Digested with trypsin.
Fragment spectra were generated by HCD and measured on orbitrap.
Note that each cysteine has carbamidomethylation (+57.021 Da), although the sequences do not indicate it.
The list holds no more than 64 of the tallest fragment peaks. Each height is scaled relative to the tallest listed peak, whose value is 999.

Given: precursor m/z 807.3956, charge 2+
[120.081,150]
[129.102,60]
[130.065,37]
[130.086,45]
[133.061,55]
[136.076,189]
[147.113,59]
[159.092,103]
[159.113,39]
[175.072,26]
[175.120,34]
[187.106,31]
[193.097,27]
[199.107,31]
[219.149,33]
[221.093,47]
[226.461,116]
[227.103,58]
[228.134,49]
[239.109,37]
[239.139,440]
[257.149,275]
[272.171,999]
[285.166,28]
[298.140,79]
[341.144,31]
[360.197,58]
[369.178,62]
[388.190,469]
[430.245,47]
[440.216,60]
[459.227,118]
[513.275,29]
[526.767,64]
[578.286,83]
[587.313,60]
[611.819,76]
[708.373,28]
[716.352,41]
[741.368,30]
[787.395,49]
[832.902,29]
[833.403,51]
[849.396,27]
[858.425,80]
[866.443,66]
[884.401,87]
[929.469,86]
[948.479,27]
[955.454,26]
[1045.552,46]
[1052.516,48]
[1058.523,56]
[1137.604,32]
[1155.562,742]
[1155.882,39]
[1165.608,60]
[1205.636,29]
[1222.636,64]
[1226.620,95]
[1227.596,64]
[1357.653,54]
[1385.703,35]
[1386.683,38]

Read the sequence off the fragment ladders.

The 2+ precursor ion, m/z 807.3956, has neutral mass 1612.777 Da.

y ions in order from the C-terminus, measured from water plus a proton (19.018):
y1 175.120: +156.102 = R
y2 272.171: +97.051 = P
y? 587.313: +315.142 = a gap, left open
y? 716.352: +129.039 = E
y? 787.395: +71.043 = A
y? 858.425: +71.030 = A
y? 929.469: +71.044 = A
y? 1058.523: +129.054 = E
y? 1155.562: +97.039 = P
y? 1357.653: +202.091 = maybe A + M, or T + T; order not shown
Gap between the last y ion and the whole peptide (MH+): 256.13 = a mass that would fit Q + Q

b series, read from the N-terminus, beginning at a proton (1.007):
b2 257.149: +256.142 = maybe K + Q; order not shown
b3 388.190: +131.041 = M
b4 459.227: +71.037 = A
b? 1227.596: +768.369 = a gap, left open
Taking water and the last b ion from MH+ leaves 368.18 = a gap, left open

From b 1227.596, y 587.313 and the neutral mass: 200.12 = maybe L/I + S, or T + V; order not shown
From b 1227.596, y 272.171 and the neutral mass: 115.02 = D

Combined: [256.142 Da]MAPEAAAE[200.12 Da]DPR. These steps give only the mass of each gap.

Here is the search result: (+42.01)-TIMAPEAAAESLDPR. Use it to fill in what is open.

(+42.01)-TI accounts for the 256.142 gap (calc. 256.142).
SL accounts for the 200.12 gap (calc. 200.116).
Calculated mass 1612.777 Da; observed 1612.777 Da.

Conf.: almost certain
Explained peaks: 272.171 y2, 1155.562 y11, 388.190 b3, 239.139 b2-H2O, 257.149 b2, 459.227 b4, 1226.620 y12, 929.469 y9, 578.286 y11(2+), 858.425 y8, 298.140 internal APE, 1227.596 b12, 369.178 internal APEA, 440.216 internal PEAAA, 587.313 y5, 360.197 a3, 227.103 internal PE, 1058.523 y10, 1357.653 y13, 787.395 y7, 716.352 y6, 175.120 y1, 199.107 internal PE-CO